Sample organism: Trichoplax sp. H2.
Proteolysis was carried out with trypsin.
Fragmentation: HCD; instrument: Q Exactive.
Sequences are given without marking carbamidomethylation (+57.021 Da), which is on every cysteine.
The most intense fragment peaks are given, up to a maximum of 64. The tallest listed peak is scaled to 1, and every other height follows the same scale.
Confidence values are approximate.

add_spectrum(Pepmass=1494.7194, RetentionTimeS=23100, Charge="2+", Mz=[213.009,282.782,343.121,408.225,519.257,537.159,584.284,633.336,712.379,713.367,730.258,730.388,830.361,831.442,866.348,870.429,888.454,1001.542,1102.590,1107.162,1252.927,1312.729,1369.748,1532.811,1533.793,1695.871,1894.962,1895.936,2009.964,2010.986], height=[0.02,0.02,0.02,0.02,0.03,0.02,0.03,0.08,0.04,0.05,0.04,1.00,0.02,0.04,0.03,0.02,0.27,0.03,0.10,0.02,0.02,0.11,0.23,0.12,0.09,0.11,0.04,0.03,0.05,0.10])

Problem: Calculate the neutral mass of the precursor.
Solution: 2987.424 Da, i.e. (m/z − 1.00728) × 2.

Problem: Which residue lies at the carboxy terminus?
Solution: K = lysine.

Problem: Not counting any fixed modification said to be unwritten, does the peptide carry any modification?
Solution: No.

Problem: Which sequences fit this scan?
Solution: GDESLSNYLDAQYYGPITIGTPPQNFK [very strong]

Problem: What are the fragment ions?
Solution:
- 408.225: y3
- 519.257: y4-NH3
- 584.284: PPQNF internal
- 633.336: y5
- 713.367: y6-NH3
- 730.388: y6
- 831.442: y7
- 866.348: b8
- 888.454: y8
- 1001.542: y9
- 1102.590: y10
- 1312.729: y12
- 1369.748: y13
- 1532.811: y14
- 1695.871: y15
- 1894.962: y17